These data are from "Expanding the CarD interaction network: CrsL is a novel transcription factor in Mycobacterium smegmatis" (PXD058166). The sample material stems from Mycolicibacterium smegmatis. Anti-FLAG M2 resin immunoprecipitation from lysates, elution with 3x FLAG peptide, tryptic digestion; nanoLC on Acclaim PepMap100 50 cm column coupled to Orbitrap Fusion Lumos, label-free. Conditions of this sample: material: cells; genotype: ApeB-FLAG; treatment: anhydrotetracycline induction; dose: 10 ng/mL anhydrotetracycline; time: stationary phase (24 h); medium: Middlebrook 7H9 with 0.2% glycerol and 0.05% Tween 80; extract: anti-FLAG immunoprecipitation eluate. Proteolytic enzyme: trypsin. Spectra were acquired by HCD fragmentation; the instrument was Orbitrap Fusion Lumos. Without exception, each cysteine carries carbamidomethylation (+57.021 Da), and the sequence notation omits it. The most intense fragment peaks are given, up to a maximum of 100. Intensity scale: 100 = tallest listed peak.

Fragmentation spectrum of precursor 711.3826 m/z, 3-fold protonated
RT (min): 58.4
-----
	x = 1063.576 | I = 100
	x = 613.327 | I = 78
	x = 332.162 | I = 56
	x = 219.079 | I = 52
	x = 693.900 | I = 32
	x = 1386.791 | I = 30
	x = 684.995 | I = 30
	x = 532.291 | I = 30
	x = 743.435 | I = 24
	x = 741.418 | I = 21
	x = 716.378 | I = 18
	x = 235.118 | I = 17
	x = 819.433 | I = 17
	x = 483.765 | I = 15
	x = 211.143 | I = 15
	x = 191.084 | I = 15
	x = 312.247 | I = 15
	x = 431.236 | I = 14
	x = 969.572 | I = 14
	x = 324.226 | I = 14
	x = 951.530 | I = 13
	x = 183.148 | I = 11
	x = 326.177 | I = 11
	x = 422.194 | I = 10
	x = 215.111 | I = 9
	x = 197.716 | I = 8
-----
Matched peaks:
y4	431.236
y6 +VW	716.378
y8++ +HI	483.765
y9 +P	1063.576
y9++	532.291
y12 +PII	1386.791
y12++	693.900
y13++ +V	743.435
b2 +M[Oxidation]A	219.079
b3 +I	332.162
a2	191.084
int(PI-CO)	183.148
int(PI)	211.143
int(PH)	235.118
int(PII)	324.226
Plausible peptides:
1) M[Oxidation]AIEADVPIIPHIVWGAQR (highly likely)
Molecular formula: C97H154N26O26S | Theoretical neutral mass: 2131.1248 Da | Mass error: +0.5 ppm | Share of listed intensity explained: 66% | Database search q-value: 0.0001 | Protein match: Acyltransferase family protein (MSMEG_6409, A0R634)